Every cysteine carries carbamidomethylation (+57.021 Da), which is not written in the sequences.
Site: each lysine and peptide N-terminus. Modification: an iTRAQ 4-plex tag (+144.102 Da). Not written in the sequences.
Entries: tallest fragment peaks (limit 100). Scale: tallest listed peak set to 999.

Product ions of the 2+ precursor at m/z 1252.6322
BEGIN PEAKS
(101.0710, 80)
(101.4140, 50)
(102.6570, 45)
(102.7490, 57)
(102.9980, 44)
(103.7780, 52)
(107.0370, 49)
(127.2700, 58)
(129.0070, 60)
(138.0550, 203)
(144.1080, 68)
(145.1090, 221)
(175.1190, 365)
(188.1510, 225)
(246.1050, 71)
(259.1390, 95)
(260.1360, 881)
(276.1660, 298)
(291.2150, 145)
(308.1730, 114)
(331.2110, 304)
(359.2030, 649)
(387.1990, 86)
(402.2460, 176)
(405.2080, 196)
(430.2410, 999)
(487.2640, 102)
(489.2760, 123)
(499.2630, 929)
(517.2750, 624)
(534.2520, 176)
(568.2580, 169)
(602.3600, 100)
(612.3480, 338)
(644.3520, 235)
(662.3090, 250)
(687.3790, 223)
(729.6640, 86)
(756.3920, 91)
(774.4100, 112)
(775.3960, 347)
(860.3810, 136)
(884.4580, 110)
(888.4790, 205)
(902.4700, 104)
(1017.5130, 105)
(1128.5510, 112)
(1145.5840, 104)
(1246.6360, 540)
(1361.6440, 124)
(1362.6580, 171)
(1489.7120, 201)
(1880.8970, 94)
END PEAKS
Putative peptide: DVASLGSQLQDTQELLQEETR
Assignment confidence: almost certain
Modified residues: only the fixed ones; Precursor mass error: -1.0 ppm; Matched intensity: 80%; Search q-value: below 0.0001; Protein: Myosin-11 (Myh11, O08638); Residues: 1309-1329
Fragment annotation:
ion	m/z
Imm-Q	101.0710
tag ion	145.1090
y1	175.1190
y2-NH3	259.1390
b1	260.1360
y2	276.1660
a2	331.2110
b2	359.2030
y3-H2O	387.1990
a3	402.2460
y3	405.2080
b3	430.2410
a4	489.2760
b4-H2O	499.2630
b4	517.2750
y4	534.2520
b5-H2O	612.3480
y5	662.3090
b6	687.3790
b7	774.4100
y6	775.3960
b8-H2O	884.4580
y7	888.4790
b8	902.4700
y8	1017.5130
y9-NH3	1128.5510
y9	1145.5840
y10	1246.6360
y11	1361.6440
y11+i	1362.6580
y12	1489.7120

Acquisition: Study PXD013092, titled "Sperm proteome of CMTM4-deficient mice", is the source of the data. Species: Mus musculus. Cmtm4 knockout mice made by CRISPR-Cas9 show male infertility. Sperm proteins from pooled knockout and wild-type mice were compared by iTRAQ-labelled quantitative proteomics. Recorded for this sample: material: sperm; itraq mix: Cmtm4 knockout and wild type. Proteolysis was carried out with trypsin. Spectrometer: Q Exactive.